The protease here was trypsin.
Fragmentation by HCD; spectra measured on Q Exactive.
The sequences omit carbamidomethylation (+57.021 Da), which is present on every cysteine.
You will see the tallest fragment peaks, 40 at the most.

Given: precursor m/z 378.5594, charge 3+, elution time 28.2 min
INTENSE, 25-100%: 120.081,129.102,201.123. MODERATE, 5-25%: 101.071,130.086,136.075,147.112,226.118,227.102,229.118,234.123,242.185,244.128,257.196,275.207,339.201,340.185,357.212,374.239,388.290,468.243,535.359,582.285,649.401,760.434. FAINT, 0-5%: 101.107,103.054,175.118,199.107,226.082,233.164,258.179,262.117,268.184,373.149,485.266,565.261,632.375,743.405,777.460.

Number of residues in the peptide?
Length: 9 residues.

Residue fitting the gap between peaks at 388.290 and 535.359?
The step is 147.069; phenylalanine (F) has residue mass 147.068 and matches it.

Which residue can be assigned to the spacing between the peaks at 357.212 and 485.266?
The two peaks differ by 128.054; this matches glutamine (Q), residue mass 128.059.

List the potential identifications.
KDLQNFLKK - firm, 99%

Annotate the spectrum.
ion	m/z
y1-H2O	129.102
Imm-F	120.081
int(DL-CO)	201.123
y1	147.112
y2	275.207
y1-NH3	130.086
b3	357.212
b2-NH3	227.102
y3	388.290
y4	535.359
b3-NH3	340.185
int(LK)	242.185
Imm-Q	101.071
b2	244.128
b2-H2O	226.118
b5-NH3	582.285
b4-NH3	468.243
y6-NH3	760.434
y2-H2O	257.196
b3-H2O	339.201
int(NF-CO)	234.123
y5	649.401
int(DL)	229.118
int(NF)	262.117
a1	101.107
y2-NH3	258.179
y5-NH3	632.375
y4(2+)	268.184
y6	777.460
b4	485.266

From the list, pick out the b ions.
b2, b3 and b4.

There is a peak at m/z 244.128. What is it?
The peak at m/z 244.128 comes from b2, that is, the first 2 residues (KD), charge 1+.

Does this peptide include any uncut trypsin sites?
2 skipped, after K1 and K8.